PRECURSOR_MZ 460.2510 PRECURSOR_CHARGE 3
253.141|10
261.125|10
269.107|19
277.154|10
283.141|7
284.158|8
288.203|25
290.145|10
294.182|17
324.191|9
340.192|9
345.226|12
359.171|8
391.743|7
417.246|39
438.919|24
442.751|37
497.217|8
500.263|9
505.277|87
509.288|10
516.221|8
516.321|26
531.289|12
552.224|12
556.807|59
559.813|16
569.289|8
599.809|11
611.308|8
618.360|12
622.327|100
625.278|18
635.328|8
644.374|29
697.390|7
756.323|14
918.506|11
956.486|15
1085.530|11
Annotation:
253.141	y4(2+)
261.125	b2
277.154	y2-17
294.182	y2
359.171	PNF internal
438.919	precursor-64(3+)
505.277	y4
509.288	y9(2+)
559.813	y10(2+)
569.289	b6-64
618.360	y5
697.390	b7-64
918.506	y8
Call: M(+15.99)LTVGDKIPNFK (99%)
Modified residues: oxidation on M1
Elemental formula: C62H103N15O18S
Monoisotopic mass: 1377.7326 Da
Mass error: -1.1 ppm
Intensity explained: 30%
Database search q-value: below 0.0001

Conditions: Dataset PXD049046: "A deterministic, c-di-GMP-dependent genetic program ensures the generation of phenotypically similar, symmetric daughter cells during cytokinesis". The sample material stems from Myxococcus xanthus. The study asks how the diguanylate cyclase DmxA is recruited to the cell division site in Myxococcus xanthus and how its cytokinesis-timed c-di-GMP burst yields phenotypically similar daughter cells. Proximity labelling with miniTurbo-tagged baits (DmxA, FtsK) versus an sfGFP-miniTurbo control was used in cephalexin-treated cells to find divisome partners. Recorded for this sample: material: cells; treatment: biotin 100 µM and cephalexin 35 µg/ml; time: 4 h; medium: 1% CTT liquid medium; extract: streptavidin enrichment of biotinylated proteins, on-bead tryptic digest. Peptides were produced with trypsin as the protease. Fragmentation was carried out by HCD, with Orbitrap Exploris 480 as the instrument.